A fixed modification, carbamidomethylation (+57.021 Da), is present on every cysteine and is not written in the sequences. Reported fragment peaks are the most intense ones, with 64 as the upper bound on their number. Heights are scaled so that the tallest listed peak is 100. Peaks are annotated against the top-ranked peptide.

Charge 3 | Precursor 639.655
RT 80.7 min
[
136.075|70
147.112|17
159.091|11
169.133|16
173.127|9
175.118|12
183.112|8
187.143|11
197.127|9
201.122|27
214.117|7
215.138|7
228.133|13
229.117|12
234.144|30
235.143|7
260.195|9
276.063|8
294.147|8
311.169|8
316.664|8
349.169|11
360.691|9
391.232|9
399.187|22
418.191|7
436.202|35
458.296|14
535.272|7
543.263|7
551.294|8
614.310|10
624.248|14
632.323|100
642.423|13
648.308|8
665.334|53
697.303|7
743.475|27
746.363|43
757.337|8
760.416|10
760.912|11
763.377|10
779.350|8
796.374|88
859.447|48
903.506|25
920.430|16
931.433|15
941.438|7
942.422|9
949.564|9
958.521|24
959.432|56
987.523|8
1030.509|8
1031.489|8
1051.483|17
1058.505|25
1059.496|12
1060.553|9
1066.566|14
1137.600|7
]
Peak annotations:
| m/z | ion |
|---|---|
| 147.112 | y1 +K |
| 234.144 | y2 +S |
| 349.169 | y3 +D |
| 436.202 | y4 +S |
| 535.272 | y5 +V |
| 632.323 | y6 +P |
| 316.664 | y6(2+) |
| 746.363 | y7 +N |
| 859.447 | y8 +L |
| 958.521 | y9 +V |
| 551.294 | b6 |
| 665.334 | b7 +N |
| 796.374 | b8 +M |
| 959.432 | b9 +Y |
| 1058.505 | b10 +V |
| 418.191 | y4-H2O |
| 614.310 | y6-H2O |
| 648.308 | b7-NH3 |
| 779.350 | b8-NH3 |
| 1030.509 | a10 |
| 169.133 | internal PV-CO |
| 173.127 | internal SL-CO |
| 183.112 | internal SL-H2O |
| 197.127 | internal PV |
| 201.122 | internal SL |
| 228.133 | internal LN |
| 311.169 | internal NPV |
| 399.187 | internal PVSD |
| 136.075 | imm. Y |
Top candidate: VGHGSLNMYVLNPVSDSK, firm
Chemical formula: C83H133N23O27S | Explained intensity: 67% | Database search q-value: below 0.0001 | Species: Mytilus edulis | Observed mass: 1915.943 Da | Residues the ladder does not order: V1-L6

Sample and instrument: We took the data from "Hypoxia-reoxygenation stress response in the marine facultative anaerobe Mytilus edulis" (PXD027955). Sample origin: Mytilus edulis. The sample: material: digestive gland mitochondria; extract: phosphoprotein enrichment; treatment: hypoxia-reoxygenation (10 min anoxia, 15 min reoxygenation). Digestion protease: trypsin. The instrument was Q Exactive.